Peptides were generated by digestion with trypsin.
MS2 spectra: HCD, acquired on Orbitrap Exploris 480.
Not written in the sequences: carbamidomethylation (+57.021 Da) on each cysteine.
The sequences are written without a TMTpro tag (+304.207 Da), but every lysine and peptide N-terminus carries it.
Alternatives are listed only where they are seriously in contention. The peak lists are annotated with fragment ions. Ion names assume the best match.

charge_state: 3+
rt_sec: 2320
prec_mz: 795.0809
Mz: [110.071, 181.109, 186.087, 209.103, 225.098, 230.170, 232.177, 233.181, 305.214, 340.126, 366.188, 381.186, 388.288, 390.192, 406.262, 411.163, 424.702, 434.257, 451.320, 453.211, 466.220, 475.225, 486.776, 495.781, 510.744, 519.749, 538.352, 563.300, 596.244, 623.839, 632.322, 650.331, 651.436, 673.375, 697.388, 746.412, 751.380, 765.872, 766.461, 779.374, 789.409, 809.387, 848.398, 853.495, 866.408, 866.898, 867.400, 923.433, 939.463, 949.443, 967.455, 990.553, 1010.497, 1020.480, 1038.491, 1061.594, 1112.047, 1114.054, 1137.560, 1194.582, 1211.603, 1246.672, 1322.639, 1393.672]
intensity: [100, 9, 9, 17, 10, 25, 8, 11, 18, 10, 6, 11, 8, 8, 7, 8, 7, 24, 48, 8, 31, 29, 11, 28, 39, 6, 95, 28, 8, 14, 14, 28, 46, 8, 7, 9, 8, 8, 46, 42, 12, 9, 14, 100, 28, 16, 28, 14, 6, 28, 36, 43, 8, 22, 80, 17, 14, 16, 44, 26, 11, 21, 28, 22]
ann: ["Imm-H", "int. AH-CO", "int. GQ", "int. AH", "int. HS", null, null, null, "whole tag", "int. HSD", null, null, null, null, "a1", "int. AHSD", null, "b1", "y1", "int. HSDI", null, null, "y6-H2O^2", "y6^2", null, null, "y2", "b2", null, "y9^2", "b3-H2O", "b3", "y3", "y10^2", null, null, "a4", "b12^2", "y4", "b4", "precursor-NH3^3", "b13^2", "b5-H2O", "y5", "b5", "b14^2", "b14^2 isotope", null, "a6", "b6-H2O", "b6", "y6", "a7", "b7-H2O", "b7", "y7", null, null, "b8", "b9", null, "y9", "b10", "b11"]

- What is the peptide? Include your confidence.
  1) EESESTAVGQAHSDISK (very strong, 99%)

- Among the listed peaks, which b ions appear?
  b1, b2, b3, b4, b5, b6, b7, b8, b9, b10, b11, b12, b13 and b14.

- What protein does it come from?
  A-kinase anchor protein 12 (AKAP12, Q02952), residues 1616 to 1632.

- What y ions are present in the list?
  y1, y2, y3, y4, y5, y6, y7, y9 and y10.